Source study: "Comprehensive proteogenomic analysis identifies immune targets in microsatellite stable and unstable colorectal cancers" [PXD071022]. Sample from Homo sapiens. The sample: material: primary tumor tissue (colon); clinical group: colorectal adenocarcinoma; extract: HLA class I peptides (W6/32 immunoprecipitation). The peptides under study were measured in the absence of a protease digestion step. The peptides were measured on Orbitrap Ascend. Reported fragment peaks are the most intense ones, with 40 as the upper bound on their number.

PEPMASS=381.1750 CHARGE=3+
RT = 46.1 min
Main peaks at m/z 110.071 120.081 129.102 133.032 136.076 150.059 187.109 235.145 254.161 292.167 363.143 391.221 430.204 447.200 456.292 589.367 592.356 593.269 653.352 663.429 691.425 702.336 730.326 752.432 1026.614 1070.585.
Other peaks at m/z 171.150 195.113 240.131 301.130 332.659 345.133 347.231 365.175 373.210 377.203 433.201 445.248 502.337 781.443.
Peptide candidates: {"SRADYHYVM": "high"}
Error: +0.8 ppm
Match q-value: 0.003
Taxon: Homo sapiens
Measured neutral mass: 1140.503 Da
Order taken from the database: S1-D4
Labelled peaks:
y1 150.059
b4 430.204
b5 593.269
b6 730.326
b7 2+ 447.200
a6 702.336
H immonium 110.071
Y immonium 136.076